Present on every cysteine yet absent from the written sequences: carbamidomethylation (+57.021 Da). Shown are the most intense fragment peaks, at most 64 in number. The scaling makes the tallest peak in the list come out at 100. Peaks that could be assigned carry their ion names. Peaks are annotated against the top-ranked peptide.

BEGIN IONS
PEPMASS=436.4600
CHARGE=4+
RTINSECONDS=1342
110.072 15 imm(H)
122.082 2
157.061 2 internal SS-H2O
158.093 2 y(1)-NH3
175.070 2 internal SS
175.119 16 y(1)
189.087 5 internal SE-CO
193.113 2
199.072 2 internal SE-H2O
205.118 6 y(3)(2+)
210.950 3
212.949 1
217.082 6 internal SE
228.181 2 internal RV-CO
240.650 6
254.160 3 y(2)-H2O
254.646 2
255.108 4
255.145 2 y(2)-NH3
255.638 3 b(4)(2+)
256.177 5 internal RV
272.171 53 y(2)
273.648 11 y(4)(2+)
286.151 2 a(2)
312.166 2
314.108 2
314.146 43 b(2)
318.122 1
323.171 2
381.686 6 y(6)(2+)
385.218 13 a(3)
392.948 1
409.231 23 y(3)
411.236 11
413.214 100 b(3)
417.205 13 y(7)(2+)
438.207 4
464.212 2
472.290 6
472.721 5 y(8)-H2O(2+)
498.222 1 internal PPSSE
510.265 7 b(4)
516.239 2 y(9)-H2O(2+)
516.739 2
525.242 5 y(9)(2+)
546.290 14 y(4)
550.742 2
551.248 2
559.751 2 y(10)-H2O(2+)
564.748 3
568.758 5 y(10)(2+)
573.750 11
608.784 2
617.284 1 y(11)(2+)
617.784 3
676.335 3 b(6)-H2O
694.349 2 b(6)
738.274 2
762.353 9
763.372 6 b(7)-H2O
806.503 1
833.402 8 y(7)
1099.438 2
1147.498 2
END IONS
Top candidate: [Acetyl]-DRVPPSSEASEHHPR 99%
Monoisotopic mass: 1741.8132 Da
Matched intensity: 81%
Bonds covered: 11 of 14

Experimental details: The origin of the sample is Homo sapiens. Enzymatic digestion was performed using trypsin. Spectra were acquired by HCD fragmentation.